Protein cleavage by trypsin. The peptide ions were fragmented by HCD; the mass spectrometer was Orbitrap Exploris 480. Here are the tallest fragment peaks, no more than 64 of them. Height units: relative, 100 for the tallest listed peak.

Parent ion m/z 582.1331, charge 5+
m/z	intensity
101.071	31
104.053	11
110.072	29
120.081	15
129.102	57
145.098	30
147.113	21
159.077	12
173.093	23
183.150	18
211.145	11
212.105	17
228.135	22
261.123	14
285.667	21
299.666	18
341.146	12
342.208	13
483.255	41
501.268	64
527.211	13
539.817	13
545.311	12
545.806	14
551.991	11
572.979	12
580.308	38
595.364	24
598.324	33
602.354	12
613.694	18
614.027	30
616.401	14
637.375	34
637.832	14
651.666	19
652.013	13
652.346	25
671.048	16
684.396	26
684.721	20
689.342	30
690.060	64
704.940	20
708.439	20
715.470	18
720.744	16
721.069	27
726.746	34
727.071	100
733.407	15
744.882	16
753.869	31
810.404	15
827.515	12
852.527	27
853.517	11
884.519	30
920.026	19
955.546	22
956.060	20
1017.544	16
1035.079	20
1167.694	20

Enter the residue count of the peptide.
Residues: 27.

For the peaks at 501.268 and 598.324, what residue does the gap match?
Observed difference: 97.056. Matching residue: proline (P). Residue mass: 97.053.

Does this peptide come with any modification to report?
No, none.

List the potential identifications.
#1 TAINTPIQGTAADMIKIAMIHVDKLLK | 99%

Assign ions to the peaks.
Q immonium 101.07; M immonium 104.05; H immonium 110.07; y1-18 129.10; a2 145.10; y1 147.11; internal-GT 159.08; b2 173.09; internal-PI-28 183.15; internal-PI 211.15; internal-IN 228.14; b5-18 483.26; b5 501.27; y9-18^2+ 539.82; b6-18 580.31; b6 598.32; y16^3+ 613.69; y16^3+ iso1 614.03; y5 616.40; y17^3+ 637.38; y18^3+ 671.05; y19^3+ 690.06; y12^2+ 704.94; y6 715.47; y7 852.53; y15^2+ 884.52; y16^2+ 920.03; y17^2+ 955.55; y10 1167.69

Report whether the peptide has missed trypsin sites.
Missed cleavage count: 2; located after K16 and K24.

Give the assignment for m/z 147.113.
m/z 147.113, ion y1, the last residue (K), charge 1+.